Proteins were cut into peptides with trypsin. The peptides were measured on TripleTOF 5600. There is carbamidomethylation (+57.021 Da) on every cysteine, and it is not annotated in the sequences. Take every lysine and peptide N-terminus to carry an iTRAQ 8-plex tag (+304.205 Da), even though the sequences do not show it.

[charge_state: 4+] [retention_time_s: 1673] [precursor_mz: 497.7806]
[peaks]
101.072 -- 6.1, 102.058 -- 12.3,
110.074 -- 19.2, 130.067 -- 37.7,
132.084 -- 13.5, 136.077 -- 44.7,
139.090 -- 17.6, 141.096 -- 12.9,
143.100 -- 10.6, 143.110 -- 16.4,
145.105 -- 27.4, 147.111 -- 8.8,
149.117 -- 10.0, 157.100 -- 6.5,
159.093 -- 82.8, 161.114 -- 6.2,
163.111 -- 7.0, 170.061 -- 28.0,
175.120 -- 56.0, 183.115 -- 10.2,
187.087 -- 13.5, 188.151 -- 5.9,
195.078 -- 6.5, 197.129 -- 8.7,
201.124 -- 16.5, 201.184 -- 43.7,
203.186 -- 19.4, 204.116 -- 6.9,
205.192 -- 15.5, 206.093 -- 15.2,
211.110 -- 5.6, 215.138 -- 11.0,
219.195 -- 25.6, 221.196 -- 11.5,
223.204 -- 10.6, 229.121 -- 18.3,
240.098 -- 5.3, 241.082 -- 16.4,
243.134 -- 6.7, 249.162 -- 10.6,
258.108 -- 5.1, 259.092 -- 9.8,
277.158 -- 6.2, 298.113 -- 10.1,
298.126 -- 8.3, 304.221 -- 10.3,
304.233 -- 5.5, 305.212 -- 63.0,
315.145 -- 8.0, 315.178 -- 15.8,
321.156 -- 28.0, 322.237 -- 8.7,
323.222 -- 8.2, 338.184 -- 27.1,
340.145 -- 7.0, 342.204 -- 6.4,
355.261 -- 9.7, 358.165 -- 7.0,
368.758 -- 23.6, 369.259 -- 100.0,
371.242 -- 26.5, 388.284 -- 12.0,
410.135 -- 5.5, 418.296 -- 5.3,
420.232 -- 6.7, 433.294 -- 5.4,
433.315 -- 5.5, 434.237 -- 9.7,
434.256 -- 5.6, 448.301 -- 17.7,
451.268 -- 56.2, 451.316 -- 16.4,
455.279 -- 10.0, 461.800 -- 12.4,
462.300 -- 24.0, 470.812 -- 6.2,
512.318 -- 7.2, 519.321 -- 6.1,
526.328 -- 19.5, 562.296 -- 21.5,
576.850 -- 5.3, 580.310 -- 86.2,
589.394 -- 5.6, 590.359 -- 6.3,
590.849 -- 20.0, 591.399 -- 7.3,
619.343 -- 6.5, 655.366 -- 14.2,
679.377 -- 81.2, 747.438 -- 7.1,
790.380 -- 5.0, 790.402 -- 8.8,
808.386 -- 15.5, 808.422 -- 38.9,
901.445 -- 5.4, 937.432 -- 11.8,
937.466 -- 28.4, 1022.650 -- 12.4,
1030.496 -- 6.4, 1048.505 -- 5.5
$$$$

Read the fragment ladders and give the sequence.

The neutral mass is 1987.093 Da for the 4+ precursor at m/z 497.7806.

y-ion ladder, read starting at the C-terminus, from H2O plus a proton (19.018):
y1 175.120: +156.102 = R
y2 338.184: +163.064 = Y
y3 451.268: +113.084 = L/I
y4 580.310: +129.042 = E
y5 679.377: +99.067 = V
y6 808.422: +129.045 = E
y7 937.466: +129.044 = E
Last y ion to MH+: 1050.63 = unidentified residues

Putting the steps together: <gap 1050.63>EEVELYR. This is not a full sequence. Any L could be I.

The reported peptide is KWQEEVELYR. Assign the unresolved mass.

1050.63: [+304.2054]-K[+304.2054]WQ, 1050.644 by calculation
Whole peptide: calculated 1987.099 Da, measured 1987.093.

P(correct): 99%
Assignments: {"y1": 175.12, "y2": 338.18, "y3": 451.27, "y4": 580.31, "y5": 679.38, "y6": 808.42, "y7": 937.47, "b1++": 369.26, "b2++": 462.30, "b3++": 526.33, "b4++": 590.85, "b5++": 655.37, "y2-NH3": 321.16, "y3-NH3": 434.24, "y4-H2O": 562.30, "y6-H2O": 790.40, "y8-NH3": 1048.51, "int(EL-CO)": 215.14, "int(QE-H2O)": 240.10, "int(EE-H2O)": 241.08, "int(EL)": 243.13, "int(LY-CO)": 249.16, "int(QE)": 258.11, "int(EE)": 259.09, "int(LY)": 277.16, "int(WQ)": 315.15, "int(VEL)": 342.20, "immonium Q": 101.07, "immonium Y": 136.08, "immonium W": 159.09, "intact tag": 305.21}